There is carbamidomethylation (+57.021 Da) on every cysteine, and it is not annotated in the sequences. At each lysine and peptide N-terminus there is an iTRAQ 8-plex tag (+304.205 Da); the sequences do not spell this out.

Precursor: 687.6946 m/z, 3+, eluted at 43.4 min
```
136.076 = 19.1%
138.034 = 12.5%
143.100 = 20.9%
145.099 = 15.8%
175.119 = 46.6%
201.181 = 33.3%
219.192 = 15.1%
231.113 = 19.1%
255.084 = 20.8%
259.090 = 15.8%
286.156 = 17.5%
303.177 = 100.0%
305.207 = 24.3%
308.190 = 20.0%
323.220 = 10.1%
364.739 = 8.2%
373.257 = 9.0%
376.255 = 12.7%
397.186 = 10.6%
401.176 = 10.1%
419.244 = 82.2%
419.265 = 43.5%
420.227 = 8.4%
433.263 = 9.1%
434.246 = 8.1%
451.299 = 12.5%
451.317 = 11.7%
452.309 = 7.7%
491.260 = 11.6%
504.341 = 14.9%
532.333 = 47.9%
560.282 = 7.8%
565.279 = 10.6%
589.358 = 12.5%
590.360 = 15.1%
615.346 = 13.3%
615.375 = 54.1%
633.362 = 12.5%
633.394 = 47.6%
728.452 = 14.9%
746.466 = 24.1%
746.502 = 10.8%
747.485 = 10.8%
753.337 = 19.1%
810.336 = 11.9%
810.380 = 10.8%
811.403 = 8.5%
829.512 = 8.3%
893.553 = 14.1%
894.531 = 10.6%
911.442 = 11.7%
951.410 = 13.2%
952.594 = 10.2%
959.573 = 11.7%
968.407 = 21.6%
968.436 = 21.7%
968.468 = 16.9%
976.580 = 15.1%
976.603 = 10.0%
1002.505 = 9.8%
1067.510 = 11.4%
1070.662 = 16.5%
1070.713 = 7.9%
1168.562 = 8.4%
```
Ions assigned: 175.119 (y1) | 303.177 (y2) | 565.279 (y4) | 753.337 (y6) | 810.380 (y7) | 968.436 (y9) | 1067.510 (y10) | 1168.562 (y11) | 419.265 (b1) | 532.333 (b2) | 633.394 (b3) | 746.466 (b4) | 893.553 (b5) | 286.156 (y2-NH3) | 401.176 (y3-NH3) | 951.410 (y9-NH3) | 615.375 (b3-H2O) | 728.452 (b4-H2O) | 976.580 (b6-H2O) | 504.341 (a2)
Rank 1: NITIFTVGTGGMFDQR, 99%
PTMs: only the fixed ones; Theoretical neutral mass: 2060.0668 Da; Precursor mass error: -2.3 ppm; Explained intensity: 45%; Cleavages seen: 12 of 15; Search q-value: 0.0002; Observed mass: 2060.062 Da; Order taken from the database: G8-T9, G11-M12, F13-D14

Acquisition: Sample from Arachis hypogaea. Sample details: run type: fraction series; material: shell; extract: high-pH reversed-phase peptide fraction; itraq channels: mixed treatment conditions. The peptides come from proteins digested with trypsin. Instrument of acquisition: TripleTOF 5600.